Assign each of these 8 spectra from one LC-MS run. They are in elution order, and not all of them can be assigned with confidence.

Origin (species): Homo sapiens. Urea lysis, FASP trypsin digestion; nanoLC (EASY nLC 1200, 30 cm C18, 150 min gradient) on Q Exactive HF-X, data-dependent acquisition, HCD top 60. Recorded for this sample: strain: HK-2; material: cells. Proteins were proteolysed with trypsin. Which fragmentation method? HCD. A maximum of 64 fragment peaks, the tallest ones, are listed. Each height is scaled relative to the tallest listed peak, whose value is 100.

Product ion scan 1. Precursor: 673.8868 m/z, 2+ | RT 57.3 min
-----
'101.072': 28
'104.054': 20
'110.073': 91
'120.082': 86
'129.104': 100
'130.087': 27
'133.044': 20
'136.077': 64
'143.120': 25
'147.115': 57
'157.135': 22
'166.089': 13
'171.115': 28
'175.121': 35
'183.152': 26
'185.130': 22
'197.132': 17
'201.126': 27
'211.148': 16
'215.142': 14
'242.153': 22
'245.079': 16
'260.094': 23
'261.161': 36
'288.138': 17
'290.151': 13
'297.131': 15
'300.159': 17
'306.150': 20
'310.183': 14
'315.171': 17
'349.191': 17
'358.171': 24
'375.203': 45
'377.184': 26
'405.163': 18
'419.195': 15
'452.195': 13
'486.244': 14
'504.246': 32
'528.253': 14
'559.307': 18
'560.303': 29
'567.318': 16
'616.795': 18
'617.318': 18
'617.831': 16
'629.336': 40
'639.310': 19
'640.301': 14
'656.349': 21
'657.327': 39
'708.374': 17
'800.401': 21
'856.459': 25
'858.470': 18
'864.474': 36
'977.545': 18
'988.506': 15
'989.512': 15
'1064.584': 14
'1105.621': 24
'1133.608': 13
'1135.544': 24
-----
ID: LQQLGVTLSMTR
Match confidence: 0.65
Other contenders: none
Fragment assignments:
-----
'101.072': 28 <Q immonium>
'104.054': 20 <M immonium>
'110.073': 91 <?>
'120.082': 86 <?>
'129.104': 100 <?>
'130.087': 27 <?>
'133.044': 20 <?>
'136.077': 64 <?>
'143.120': 25 <?>
'147.115': 57 <?>
'157.135': 22 <?>
'166.089': 13 <?>
'171.115': 28 <?>
'175.121': 35 <y1>
'183.152': 26 <?>
'185.130': 22 <?>
'197.132': 17 <?>
'201.126': 27 <?>
'211.148': 16 <?>
'215.142': 14 <?>
'242.153': 22 <b2>
'245.079': 16 <?>
'260.094': 23 <?>
'261.161': 36 <?>
'288.138': 17 <?>
'290.151': 13 <?>
'297.131': 15 <?>
'300.159': 17 <?>
'306.150': 20 <?>
'310.183': 14 <?>
'315.171': 17 <?>
'349.191': 17 <?>
'358.171': 24 <?>
'375.203': 45 <?>
'377.184': 26 <?>
'405.163': 18 <?>
'419.195': 15 <?>
'452.195': 13 <?>
'486.244': 14 <?>
'504.246': 32 <?>
'528.253': 14 <?>
'559.307': 18 <?>
'560.303': 29 <?>
'567.318': 16 <?>
'616.795': 18 <?>
'617.318': 18 <?>
'617.831': 16 <?>
'629.336': 40 <?>
'639.310': 19 <?>
'640.301': 14 <?>
'656.349': 21 <?>
'657.327': 39 <?>
'708.374': 17 <y6>
'800.401': 21 <?>
'856.459': 25 <?>
'858.470': 18 <?>
'864.474': 36 <y8>
'977.545': 18 <y9>
'988.506': 15 <?>
'989.512': 15 <?>
'1064.584': 14 <?>
'1105.621': 24 <y10>
'1133.608': 13 <?>
'1135.544': 24 <?>
-----

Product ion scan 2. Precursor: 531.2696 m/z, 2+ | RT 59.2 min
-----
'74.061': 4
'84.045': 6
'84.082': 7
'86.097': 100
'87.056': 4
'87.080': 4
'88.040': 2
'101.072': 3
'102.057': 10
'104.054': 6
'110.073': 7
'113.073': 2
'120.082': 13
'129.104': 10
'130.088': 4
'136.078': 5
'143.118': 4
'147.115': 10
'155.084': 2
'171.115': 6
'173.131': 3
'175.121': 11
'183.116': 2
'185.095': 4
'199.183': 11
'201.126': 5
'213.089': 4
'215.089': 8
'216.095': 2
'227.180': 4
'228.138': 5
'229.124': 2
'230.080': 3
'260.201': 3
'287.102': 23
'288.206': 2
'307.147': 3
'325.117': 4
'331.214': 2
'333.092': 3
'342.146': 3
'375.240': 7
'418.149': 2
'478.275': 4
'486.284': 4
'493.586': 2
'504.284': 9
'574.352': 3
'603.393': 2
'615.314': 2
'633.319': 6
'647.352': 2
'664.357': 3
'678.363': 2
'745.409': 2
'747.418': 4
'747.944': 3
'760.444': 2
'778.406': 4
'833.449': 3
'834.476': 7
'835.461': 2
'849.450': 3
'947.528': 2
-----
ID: DPANWFGVR
Match confidence: 0.85
Other contenders: none
Precursor error: +14.7 ppm; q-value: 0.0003; Taxon: Homo sapiens
Fragment assignments:
-----
'74.061': 4 <?>
'84.045': 6 <?>
'84.082': 7 <?>
'86.097': 100 <?>
'87.056': 4 <N immonium>
'87.080': 4 <?>
'88.040': 2 <a1>
'101.072': 3 <?>
'102.057': 10 <?>
'104.054': 6 <?>
'110.073': 7 <?>
'113.073': 2 <?>
'120.082': 13 <F immonium>
'129.104': 10 <?>
'130.088': 4 <?>
'136.078': 5 <?>
'143.118': 4 <?>
'147.115': 10 <?>
'155.084': 2 <?>
'171.115': 6 <?>
'173.131': 3 <?>
'175.121': 11 <y1>
'183.116': 2 <?>
'185.095': 4 <a2>
'199.183': 11 <?>
'201.126': 5 <?>
'213.089': 4 <b2>
'215.089': 8 <?>
'216.095': 2 <?>
'227.180': 4 <?>
'228.138': 5 <?>
'229.124': 2 <?>
'230.080': 3 <?>
'260.201': 3 <?>
'287.102': 23 <?>
'288.206': 2 <?>
'307.147': 3 <?>
'325.117': 4 <?>
'331.214': 2 <y3>
'333.092': 3 <?>
'342.146': 3 <?>
'375.240': 7 <?>
'418.149': 2 <?>
'478.275': 4 <y4>
'486.284': 4 <?>
'493.586': 2 <?>
'504.284': 9 <?>
'574.352': 3 <?>
'603.393': 2 <?>
'615.314': 2 <?>
'633.319': 6 <?>
'647.352': 2 <?>
'664.357': 3 <y5>
'678.363': 2 <?>
'745.409': 2 <?>
'747.418': 4 <?>
'747.944': 3 <?>
'760.444': 2 <?>
'778.406': 4 <y6>
'833.449': 3 <?>
'834.476': 7 <?>
'835.461': 2 <?>
'849.450': 3 <y7>
'947.528': 2 <?>
-----

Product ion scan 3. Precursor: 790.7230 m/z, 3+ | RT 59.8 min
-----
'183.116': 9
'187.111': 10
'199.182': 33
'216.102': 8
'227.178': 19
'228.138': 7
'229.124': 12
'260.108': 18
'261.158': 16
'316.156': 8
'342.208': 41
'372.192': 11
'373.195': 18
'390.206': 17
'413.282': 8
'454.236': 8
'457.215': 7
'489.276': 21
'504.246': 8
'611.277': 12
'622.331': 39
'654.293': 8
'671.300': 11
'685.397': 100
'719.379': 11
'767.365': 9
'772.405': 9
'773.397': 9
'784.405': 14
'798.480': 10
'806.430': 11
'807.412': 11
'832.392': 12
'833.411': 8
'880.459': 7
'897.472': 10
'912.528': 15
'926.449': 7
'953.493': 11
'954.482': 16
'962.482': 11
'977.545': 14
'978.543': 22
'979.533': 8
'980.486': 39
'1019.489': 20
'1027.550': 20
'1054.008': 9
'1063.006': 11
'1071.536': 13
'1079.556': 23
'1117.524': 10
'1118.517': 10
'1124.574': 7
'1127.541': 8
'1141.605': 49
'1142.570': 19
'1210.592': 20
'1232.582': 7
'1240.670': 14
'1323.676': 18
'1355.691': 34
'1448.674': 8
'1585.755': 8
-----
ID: GGASQSDKTPEELFHPLGADSQV
Match confidence: 0.50
Other contenders: none
Fragment assignments:
-----
'183.116': 9 <?>
'187.111': 10 <?>
'199.182': 33 <?>
'216.102': 8 <?>
'227.178': 19 <?>
'228.138': 7 <?>
'229.124': 12 <?>
'260.108': 18 <?>
'261.158': 16 <?>
'316.156': 8 <y3-NH3>
'342.208': 41 <?>
'372.192': 11 <?>
'373.195': 18 <?>
'390.206': 17 <?>
'413.282': 8 <?>
'454.236': 8 <?>
'457.215': 7 <?>
'489.276': 21 <?>
'504.246': 8 <?>
'611.277': 12 <?>
'622.331': 39 <?>
'654.293': 8 <?>
'671.300': 11 <?>
'685.397': 100 <?>
'719.379': 11 <?>
'767.365': 9 <?>
'772.405': 9 <?>
'773.397': 9 <?>
'784.405': 14 <?>
'798.480': 10 <?>
'806.430': 11 <?>
'807.412': 11 <?>
'832.392': 12 <b9>
'833.411': 8 <?>
'880.459': 7 <?>
'897.472': 10 <?>
'912.528': 15 <?>
'926.449': 7 <b18 2+>
'953.493': 11 <?>
'954.482': 16 <?>
'962.482': 11 <?>
'977.545': 14 <?>
'978.543': 22 <?>
'979.533': 8 <?>
'980.486': 39 <?>
'1019.489': 20 <b20 2+>
'1027.550': 20 <?>
'1054.008': 9 <b21-H2O 2+>
'1063.006': 11 <b21 2+>
'1071.536': 13 <?>
'1079.556': 23 <?>
'1117.524': 10 <?>
'1118.517': 10 <b22-NH3 2+>
'1124.574': 7 <?>
'1127.541': 8 <?>
'1141.605': 49 <?>
'1142.570': 19 <?>
'1210.592': 20 <?>
'1232.582': 7 <?>
'1240.670': 14 <?>
'1323.676': 18 <?>
'1355.691': 34 <?>
'1448.674': 8 <?>
'1585.755': 8 <?>
-----

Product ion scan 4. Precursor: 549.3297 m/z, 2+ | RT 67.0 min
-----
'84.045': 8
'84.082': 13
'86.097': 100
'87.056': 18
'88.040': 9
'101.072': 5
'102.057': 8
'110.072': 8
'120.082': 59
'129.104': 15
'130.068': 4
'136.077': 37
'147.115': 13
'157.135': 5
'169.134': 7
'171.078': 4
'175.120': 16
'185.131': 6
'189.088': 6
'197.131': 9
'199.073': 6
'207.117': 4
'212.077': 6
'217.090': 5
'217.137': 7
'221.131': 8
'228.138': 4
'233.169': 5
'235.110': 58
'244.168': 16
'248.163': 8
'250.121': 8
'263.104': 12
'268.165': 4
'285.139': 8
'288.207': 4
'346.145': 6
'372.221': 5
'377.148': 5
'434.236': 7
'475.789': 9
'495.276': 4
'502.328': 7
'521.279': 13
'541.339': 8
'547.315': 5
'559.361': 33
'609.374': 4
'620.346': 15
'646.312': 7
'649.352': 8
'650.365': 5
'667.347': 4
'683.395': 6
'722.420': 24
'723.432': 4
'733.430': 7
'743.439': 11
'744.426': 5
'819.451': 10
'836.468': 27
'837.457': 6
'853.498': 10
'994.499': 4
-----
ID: FPGLAAPSLPK
Match confidence: 0.85
Other contenders: none
Precursor error: +15.3 ppm; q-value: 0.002; Taxon: Homo sapiens
Fragment assignments:
-----
'84.045': 8 <?>
'84.082': 13 <K-NH3 immonium>
'86.097': 100 <L/I immonium>
'87.056': 18 <?>
'88.040': 9 <?>
'101.072': 5 <?>
'102.057': 8 <?>
'110.072': 8 <?>
'120.082': 59 <F immonium>
'129.104': 15 <y1-H2O>
'130.068': 4 <?>
'136.077': 37 <?>
'147.115': 13 <y1>
'157.135': 5 <?>
'169.134': 7 <?>
'171.078': 4 <?>
'175.120': 16 <?>
'185.131': 6 <?>
'189.088': 6 <?>
'197.131': 9 <?>
'199.073': 6 <?>
'207.117': 4 <?>
'212.077': 6 <?>
'217.090': 5 <?>
'217.137': 7 <a2>
'221.131': 8 <?>
'228.138': 4 <?>
'233.169': 5 <?>
'235.110': 58 <?>
'244.168': 16 <y2>
'248.163': 8 <?>
'250.121': 8 <?>
'263.104': 12 <?>
'268.165': 4 <internal PGL>
'285.139': 8 <?>
'288.207': 4 <?>
'346.145': 6 <?>
'372.221': 5 <?>
'377.148': 5 <?>
'434.236': 7 <?>
'475.789': 9 <y10 2+>
'495.276': 4 <?>
'502.328': 7 <?>
'521.279': 13 <?>
'541.339': 8 <y5>
'547.315': 5 <?>
'559.361': 33 <?>
'609.374': 4 <?>
'620.346': 15 <?>
'646.312': 7 <?>
'649.352': 8 <?>
'650.365': 5 <?>
'667.347': 4 <?>
'683.395': 6 <?>
'722.420': 24 <?>
'723.432': 4 <?>
'733.430': 7 <?>
'743.439': 11 <?>
'744.426': 5 <?>
'819.451': 10 <?>
'836.468': 27 <b9-H2O>
'837.457': 6 <?>
'853.498': 10 <?>
'994.499': 4 <?>
-----

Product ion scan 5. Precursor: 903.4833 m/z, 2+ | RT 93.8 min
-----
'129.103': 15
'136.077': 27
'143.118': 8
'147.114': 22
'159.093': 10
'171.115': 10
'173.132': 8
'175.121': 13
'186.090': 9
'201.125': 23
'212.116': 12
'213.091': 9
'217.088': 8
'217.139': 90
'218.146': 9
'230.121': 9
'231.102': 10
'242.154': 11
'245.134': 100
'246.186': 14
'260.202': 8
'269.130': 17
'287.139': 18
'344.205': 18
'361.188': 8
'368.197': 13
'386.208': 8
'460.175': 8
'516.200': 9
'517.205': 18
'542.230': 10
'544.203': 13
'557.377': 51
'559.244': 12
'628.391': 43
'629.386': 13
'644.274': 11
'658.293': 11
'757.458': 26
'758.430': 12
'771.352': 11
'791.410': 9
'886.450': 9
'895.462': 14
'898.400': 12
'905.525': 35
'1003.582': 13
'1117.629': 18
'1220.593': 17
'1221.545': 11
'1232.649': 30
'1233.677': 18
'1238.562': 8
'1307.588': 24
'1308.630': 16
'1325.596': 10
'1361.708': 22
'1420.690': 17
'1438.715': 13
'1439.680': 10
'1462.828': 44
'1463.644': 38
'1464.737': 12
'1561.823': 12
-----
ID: MLVTEDNVFEAPTIVK
Match confidence: 0.99
Other contenders: none
Precursor error: +13.3 ppm; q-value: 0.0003; Taxon: Homo sapiens
Fragment assignments:
-----
'129.103': 15 <y1-H2O>
'136.077': 27 <?>
'143.118': 8 <?>
'147.114': 22 <y1>
'159.093': 10 <?>
'171.115': 10 <?>
'173.132': 8 <?>
'175.121': 13 <?>
'186.090': 9 <?>
'201.125': 23 <?>
'212.116': 12 <?>
'213.091': 9 <?>
'217.088': 8 <?>
'217.139': 90 <a2>
'218.146': 9 <?>
'230.121': 9 <?>
'231.102': 10 <?>
'242.154': 11 <?>
'245.134': 100 <b2>
'246.186': 14 <y2>
'260.202': 8 <?>
'269.130': 17 <?>
'287.139': 18 <?>
'344.205': 18 <b3>
'361.188': 8 <internal NVF>
'368.197': 13 <?>
'386.208': 8 <?>
'460.175': 8 <internal TEDN>
'516.200': 9 <?>
'517.205': 18 <?>
'542.230': 10 <?>
'544.203': 13 <?>
'557.377': 51 <y5>
'559.244': 12 <?>
'628.391': 43 <y6>
'629.386': 13 <?>
'644.274': 11 <?>
'658.293': 11 <?>
'757.458': 26 <y7>
'758.430': 12 <?>
'771.352': 11 <?>
'791.410': 9 <?>
'886.450': 9 <?>
'895.462': 14 <?>
'898.400': 12 <?>
'905.525': 35 <?>
'1003.582': 13 <y9>
'1117.629': 18 <y10>
'1220.593': 17 <?>
'1221.545': 11 <?>
'1232.649': 30 <y11>
'1233.677': 18 <?>
'1238.562': 8 <?>
'1307.588': 24 <?>
'1308.630': 16 <?>
'1325.596': 10 <?>
'1361.708': 22 <y12>
'1420.690': 17 <?>
'1438.715': 13 <?>
'1439.680': 10 <?>
'1462.828': 44 <?>
'1463.644': 38 <?>
'1464.737': 12 <?>
'1561.823': 12 <y14>
-----

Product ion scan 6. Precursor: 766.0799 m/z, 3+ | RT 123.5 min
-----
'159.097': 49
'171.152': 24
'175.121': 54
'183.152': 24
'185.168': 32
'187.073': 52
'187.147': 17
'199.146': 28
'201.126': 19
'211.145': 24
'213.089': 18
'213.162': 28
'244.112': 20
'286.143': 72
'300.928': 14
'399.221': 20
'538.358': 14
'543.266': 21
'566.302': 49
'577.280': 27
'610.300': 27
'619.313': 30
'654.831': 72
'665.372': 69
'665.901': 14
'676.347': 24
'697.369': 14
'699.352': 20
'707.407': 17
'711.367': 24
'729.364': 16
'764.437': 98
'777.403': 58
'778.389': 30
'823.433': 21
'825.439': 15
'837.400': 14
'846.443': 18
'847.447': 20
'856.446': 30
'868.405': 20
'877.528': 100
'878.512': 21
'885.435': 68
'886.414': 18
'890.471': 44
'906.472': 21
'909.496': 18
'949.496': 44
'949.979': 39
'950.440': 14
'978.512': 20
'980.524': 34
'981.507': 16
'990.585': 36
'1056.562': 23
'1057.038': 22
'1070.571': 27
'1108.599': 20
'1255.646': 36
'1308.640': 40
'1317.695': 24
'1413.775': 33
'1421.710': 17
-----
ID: DAVIWGTGQLFQAQQDLLHR
Match confidence: 0.99
Other contenders: none
Precursor error: +18.2 ppm; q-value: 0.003; Taxon: Homo sapiens
Fragment assignments:
-----
'159.097': 49 <?>
'171.152': 24 <?>
'175.121': 54 <y1>
'183.152': 24 <?>
'185.168': 32 <?>
'187.073': 52 <b2>
'187.147': 17 <?>
'199.146': 28 <?>
'201.126': 19 <?>
'211.145': 24 <?>
'213.089': 18 <?>
'213.162': 28 <?>
'244.112': 20 <?>
'286.143': 72 <b3>
'300.928': 14 <?>
'399.221': 20 <b4>
'538.358': 14 <y4>
'543.266': 21 <?>
'566.302': 49 <?>
'577.280': 27 <?>
'610.300': 27 <?>
'619.313': 30 <y10-H2O 2+>
'654.831': 72 <?>
'665.372': 69 <?>
'665.901': 14 <?>
'676.347': 24 <y11-NH3 2+>
'697.369': 14 <?>
'699.352': 20 <?>
'707.407': 17 <?>
'711.367': 24 <?>
'729.364': 16 <?>
'764.437': 98 <?>
'777.403': 58 <y13 2+>
'778.389': 30 <?>
'823.433': 21 <?>
'825.439': 15 <?>
'837.400': 14 <?>
'846.443': 18 <?>
'847.447': 20 <y15-H2O 2+>
'856.446': 30 <y15 2+>
'868.405': 20 <?>
'877.528': 100 <?>
'878.512': 21 <?>
'885.435': 68 <?>
'886.414': 18 <?>
'890.471': 44 <?>
'906.472': 21 <?>
'909.496': 18 <y7>
'949.496': 44 <y16 2+>
'949.979': 39 <?>
'950.440': 14 <?>
'978.512': 20 <?>
'980.524': 34 <y8>
'981.507': 16 <?>
'990.585': 36 <?>
'1056.562': 23 <?>
'1057.038': 22 <?>
'1070.571': 27 <?>
'1108.599': 20 <y9>
'1255.646': 36 <y10>
'1308.640': 40 <?>
'1317.695': 24 <?>
'1413.775': 33 <?>
'1421.710': 17 <?>
-----

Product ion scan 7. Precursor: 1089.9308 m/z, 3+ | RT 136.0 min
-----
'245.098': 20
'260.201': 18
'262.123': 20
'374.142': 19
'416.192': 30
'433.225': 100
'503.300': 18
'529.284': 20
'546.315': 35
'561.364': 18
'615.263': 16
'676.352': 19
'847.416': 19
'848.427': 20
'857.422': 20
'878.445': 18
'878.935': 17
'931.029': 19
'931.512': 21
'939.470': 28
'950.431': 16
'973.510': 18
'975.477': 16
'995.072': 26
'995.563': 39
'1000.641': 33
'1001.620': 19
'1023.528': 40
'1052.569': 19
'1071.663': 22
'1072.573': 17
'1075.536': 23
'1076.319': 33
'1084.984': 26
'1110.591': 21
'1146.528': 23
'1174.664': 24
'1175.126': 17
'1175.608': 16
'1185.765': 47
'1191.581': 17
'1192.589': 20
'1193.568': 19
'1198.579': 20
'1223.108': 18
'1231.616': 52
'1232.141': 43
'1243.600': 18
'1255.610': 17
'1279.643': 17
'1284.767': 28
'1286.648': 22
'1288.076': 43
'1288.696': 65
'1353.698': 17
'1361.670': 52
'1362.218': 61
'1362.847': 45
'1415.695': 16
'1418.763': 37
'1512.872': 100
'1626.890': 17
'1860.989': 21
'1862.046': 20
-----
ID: FNK(+43.01)LFLNEDDKPHNPMVNAGAIVVTSLIK
Match confidence: 0.40
Other contenders: none
Fragment assignments:
-----
'245.098': 20 <?>
'260.201': 18 <y2>
'262.123': 20 <b2>
'374.142': 19 <?>
'416.192': 30 <b3-NH3>
'433.225': 100 <b3>
'503.300': 18 <?>
'529.284': 20 <b4-NH3>
'546.315': 35 <?>
'561.364': 18 <y5>
'615.263': 16 <?>
'676.352': 19 <b5-NH3>
'847.416': 19 <?>
'848.427': 20 <?>
'857.422': 20 <?>
'878.445': 18 <?>
'878.935': 17 <?>
'931.029': 19 <y18 2+>
'931.512': 21 <?>
'939.470': 28 <?>
'950.431': 16 <?>
'973.510': 18 <?>
'975.477': 16 <?>
'995.072': 26 <y19 2+>
'995.563': 39 <?>
'1000.641': 33 <y10>
'1001.620': 19 <?>
'1023.528': 40 <?>
'1052.569': 19 <y20 2+>
'1071.663': 22 <y11>
'1072.573': 17 <?>
'1075.536': 23 <?>
'1076.319': 33 <?>
'1084.984': 26 <?>
'1110.591': 21 <?>
'1146.528': 23 <?>
'1174.664': 24 <?>
'1175.126': 17 <?>
'1175.608': 16 <?>
'1185.765': 47 <?>
'1191.581': 17 <?>
'1192.589': 20 <?>
'1193.568': 19 <?>
'1198.579': 20 <b21 2+>
'1223.108': 18 <y23-NH3 2+>
'1231.616': 52 <y23 2+>
'1232.141': 43 <?>
'1243.600': 18 <?>
'1255.610': 17 <?>
'1279.643': 17 <y24-NH3 2+>
'1284.767': 28 <y13>
'1286.648': 22 <?>
'1288.076': 43 <?>
'1288.696': 65 <?>
'1353.698': 17 <?>
'1361.670': 52 <?>
'1362.218': 61 <?>
'1362.847': 45 <?>
'1415.695': 16 <?>
'1418.763': 37 <?>
'1512.872': 100 <y15>
'1626.890': 17 <?>
'1860.989': 21 <?>
'1862.046': 20 <?>
-----

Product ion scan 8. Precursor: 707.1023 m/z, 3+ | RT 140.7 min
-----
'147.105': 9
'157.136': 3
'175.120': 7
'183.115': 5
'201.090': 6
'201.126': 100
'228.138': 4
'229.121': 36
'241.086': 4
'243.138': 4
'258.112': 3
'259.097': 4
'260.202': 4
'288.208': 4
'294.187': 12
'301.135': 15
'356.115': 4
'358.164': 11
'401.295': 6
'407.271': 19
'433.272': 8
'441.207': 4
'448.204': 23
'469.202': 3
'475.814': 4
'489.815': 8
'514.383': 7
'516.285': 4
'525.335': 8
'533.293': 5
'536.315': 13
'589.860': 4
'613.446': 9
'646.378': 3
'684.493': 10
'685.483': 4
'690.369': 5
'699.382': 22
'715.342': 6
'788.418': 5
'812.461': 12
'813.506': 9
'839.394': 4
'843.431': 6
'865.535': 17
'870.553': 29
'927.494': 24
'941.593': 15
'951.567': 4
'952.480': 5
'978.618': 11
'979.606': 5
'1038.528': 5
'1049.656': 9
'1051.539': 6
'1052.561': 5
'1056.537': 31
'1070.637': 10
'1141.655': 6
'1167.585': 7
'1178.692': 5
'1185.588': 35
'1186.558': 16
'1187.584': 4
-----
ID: VQLRPLSALAEAGEAVLLLR
Match confidence: 0.99
Other contenders: none
Precursor error: +15.4 ppm; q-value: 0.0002; Taxon: Homo sapiens
Fragment assignments:
-----
'147.105': 9 <?>
'157.136': 3 <?>
'175.120': 7 <y1>
'183.115': 5 <?>
'201.090': 6 <?>
'201.126': 100 <?>
'228.138': 4 <b2>
'229.121': 36 <?>
'241.086': 4 <?>
'243.138': 4 <?>
'258.112': 3 <internal EAG>
'259.097': 4 <?>
'260.202': 4 <?>
'288.208': 4 <y2>
'294.187': 12 <?>
'301.135': 15 <?>
'356.115': 4 <?>
'358.164': 11 <?>
'401.295': 6 <y3>
'407.271': 19 <y7 2+>
'433.272': 8 <b8 2+>
'441.207': 4 <?>
'448.204': 23 <?>
'469.202': 3 <?>
'475.814': 4 <?>
'489.815': 8 <b9 2+>
'514.383': 7 <y4>
'516.285': 4 <?>
'525.335': 8 <b10 2+>
'533.293': 5 <?>
'536.315': 13 <?>
'589.860': 4 <b11 2+>
'613.446': 9 <y5>
'646.378': 3 <?>
'684.493': 10 <y6>
'685.483': 4 <?>
'690.369': 5 <?>
'699.382': 22 <?>
'715.342': 6 <?>
'788.418': 5 <?>
'812.461': 12 <?>
'813.506': 9 <?>
'839.394': 4 <?>
'843.431': 6 <?>
'865.535': 17 <b8>
'870.553': 29 <y8>
'927.494': 24 <?>
'941.593': 15 <y9>
'951.567': 4 <?>
'952.480': 5 <?>
'978.618': 11 <b9>
'979.606': 5 <?>
'1038.528': 5 <?>
'1049.656': 9 <b10>
'1051.539': 6 <?>
'1052.561': 5 <?>
'1056.537': 31 <?>
'1070.637': 10 <y10>
'1141.655': 6 <y11>
'1167.585': 7 <?>
'1178.692': 5 <b11>
'1185.588': 35 <?>
'1186.558': 16 <?>
'1187.584': 4 <?>
-----